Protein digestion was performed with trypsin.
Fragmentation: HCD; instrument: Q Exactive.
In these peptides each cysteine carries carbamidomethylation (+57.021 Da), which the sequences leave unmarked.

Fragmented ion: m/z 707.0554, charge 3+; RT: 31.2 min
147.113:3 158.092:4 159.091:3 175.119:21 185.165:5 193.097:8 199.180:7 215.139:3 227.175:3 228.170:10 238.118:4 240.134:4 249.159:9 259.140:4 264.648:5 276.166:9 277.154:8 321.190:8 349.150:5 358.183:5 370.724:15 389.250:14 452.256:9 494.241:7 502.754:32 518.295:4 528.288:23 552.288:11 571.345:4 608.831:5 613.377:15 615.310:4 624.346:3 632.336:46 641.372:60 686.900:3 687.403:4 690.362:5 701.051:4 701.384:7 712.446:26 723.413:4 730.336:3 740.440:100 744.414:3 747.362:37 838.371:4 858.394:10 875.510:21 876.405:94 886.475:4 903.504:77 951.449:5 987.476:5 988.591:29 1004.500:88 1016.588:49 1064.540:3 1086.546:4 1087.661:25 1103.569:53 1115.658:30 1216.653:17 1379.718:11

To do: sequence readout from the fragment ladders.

Neutral precursor mass: 2118.144 Da, from m/z 707.0554 at charge 3+.

y series, read from the C-terminus, starting from water plus a proton (19.018):
y1 175.119: +156.101 = R
y2 276.166: +101.047 = T
y3 389.250: +113.084 = L/I
y4 518.295: +129.045 = E
y5 632.336: +114.041 = N
y6 747.362: +115.026 = D
y7 876.405: +129.043 = E
y8 1004.500: +128.095 = K
y9 1103.569: +99.069 = V
y10 1216.653: +113.084 = L/I
y11 1379.718: +163.065 = Y
Delta (MH+ - last y): 739.43 = residues left unassigned

b series | from N-terminus | start H+ (1.007):
b ion 358.183: +357.176 = residues left unassigned
b ion 528.288: +170.105 = maybe A + V, or G + L/I; order not shown
b ion 641.372: +113.084 = L/I
b ion 740.440: +99.068 = V
b ion 903.504: +163.064 = Y
b ion 1016.588: +113.084 = L/I
b ion 1115.658: +99.070 = V

Together the steps give [357.176][170.105]LVYLVKEDNELTR, with each open stretch written as its mass. Each L may be isoleucine.

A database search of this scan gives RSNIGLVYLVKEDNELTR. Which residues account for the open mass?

Gap 357.176 -> RSN (357.176)
Gap 170.105 -> IG (170.106)
Calculated mass 2118.143 Da; observed 2118.144 Da.

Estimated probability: 99%
Assignments: y1-NH3 (158.092) | y1 (175.119) | int(LT) (215.139) | int(VK) (228.170) | int(YL-CO) (249.159) | y2-NH3 (259.140) | b5²⁺ (264.648) | y2 (276.166) | int(YL) (277.154) | b6²⁺ (321.190) | b3 (358.183) | b7²⁺ (370.724) | y3 (389.250) | b8²⁺ (452.256) | y8-NH3²⁺ (494.241) | y8²⁺ (502.754) | y4 (518.295) | b5 (528.288) | y9²⁺ (552.288) | y10²⁺ (608.831) | b11-H2O²⁺ (613.377) | y5-NH3 (615.310) | b6-NH3 (624.346) | y5 (632.336) | b6 (641.372) | b12²⁺ (686.900) | b12²⁺ M+1 (687.403) | y11²⁺ (690.362) | prec-H2O³⁺ (701.051) | prec-NH3³⁺ (701.384) | a7 (712.446) | b7-NH3 (723.413) | y6-NH3 (730.336) | b7 (740.440) | b13²⁺ (744.414) | y6 (747.362) | y7-H2O (858.394) | a8 (875.510) | y7 (876.405) | b8-NH3 (886.475) | b8 (903.504) | y8-NH3 (987.476) | a9 (988.591) | y8 (1004.500) | b9 (1016.588) | y9-NH3 (1086.546) | a10 (1087.661) | y9 (1103.569) | b10 (1115.658) | y10 (1216.653) | y11 (1379.718)